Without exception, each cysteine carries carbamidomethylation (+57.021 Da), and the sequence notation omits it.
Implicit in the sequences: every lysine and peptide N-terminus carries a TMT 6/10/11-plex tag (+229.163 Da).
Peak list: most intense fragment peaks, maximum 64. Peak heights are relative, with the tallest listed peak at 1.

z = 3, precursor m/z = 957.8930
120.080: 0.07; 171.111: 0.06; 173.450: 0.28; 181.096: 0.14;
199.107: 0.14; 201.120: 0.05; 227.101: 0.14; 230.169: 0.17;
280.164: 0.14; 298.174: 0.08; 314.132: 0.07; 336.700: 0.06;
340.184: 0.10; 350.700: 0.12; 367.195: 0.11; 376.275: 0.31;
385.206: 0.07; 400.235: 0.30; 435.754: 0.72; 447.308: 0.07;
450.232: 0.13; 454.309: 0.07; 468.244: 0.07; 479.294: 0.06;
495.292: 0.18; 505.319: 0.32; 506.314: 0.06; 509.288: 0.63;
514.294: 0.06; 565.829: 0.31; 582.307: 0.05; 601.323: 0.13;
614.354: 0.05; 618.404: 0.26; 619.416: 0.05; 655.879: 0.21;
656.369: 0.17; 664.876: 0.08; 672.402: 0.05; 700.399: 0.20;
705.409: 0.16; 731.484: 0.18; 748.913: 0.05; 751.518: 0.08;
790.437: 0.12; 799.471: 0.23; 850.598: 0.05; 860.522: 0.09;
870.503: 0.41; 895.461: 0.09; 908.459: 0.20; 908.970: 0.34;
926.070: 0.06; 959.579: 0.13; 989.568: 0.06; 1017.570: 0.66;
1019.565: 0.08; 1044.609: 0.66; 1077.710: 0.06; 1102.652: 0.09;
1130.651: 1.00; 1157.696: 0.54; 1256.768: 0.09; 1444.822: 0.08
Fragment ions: 376.275 -> y1 +K | 505.319 -> y2 +E | 618.404 -> y3 +I | 731.484 -> y4 +I | 860.522 -> y5 +E | 479.294 -> y6++ +P | 1044.609 -> y7 +S | 1157.696 -> y8 +L | 1256.768 -> y9 +V | 1444.822 -> y11 +ST | 514.294 -> b2 +FH | 601.323 -> b3 +S | 700.399 -> b4 +V | 350.700 -> b4++ | 799.471 -> b5 +V | 400.235 -> b5++ | 870.503 -> b6 +A | 435.754 -> b6++ | 1017.570 -> b7 +F | 509.288 -> b7++ | 1130.651 -> b8 +L | 565.829 -> b8++ | 614.354 -> b9++ +P | 664.876 -> b10++ +T | 655.879 -> b10-H2O++ | 705.409 -> b11-H2O++ | 748.913 -> b12-H2O++ | 672.402 -> a4 | 989.568 -> a7 | 1102.652 -> a8 | 171.111 -> VA internal | 181.096 -> PT-H2O internal | 199.107 -> PT internal | 227.101 -> PE internal | 280.164 -> PTV-H2O internal | 298.174 -> PTV internal | 314.132 -> SPE internal | 340.184 -> PEI internal | 385.206 -> PTVS internal | 120.080 -> immonium F | 230.169 -> whole tag
Proposed sequence: FHSVVAFLPTVSTVLSPEIIEK (secure)
Modifications: only the fixed ones
Calculated mass: 2870.6563 Da
Explained intensity: 79%
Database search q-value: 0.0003
Neutral mass: 2870.657 Da
Stretches of unproven order: F1-H2, S12-T13

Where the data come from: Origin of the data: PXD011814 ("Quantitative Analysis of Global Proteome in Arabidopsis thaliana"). Organism of origin: Arabidopsis thaliana. Sample details: material: seedling. Digestion protease: trypsin. Precursors were fragmented using HCD; instrument: Q Exactive.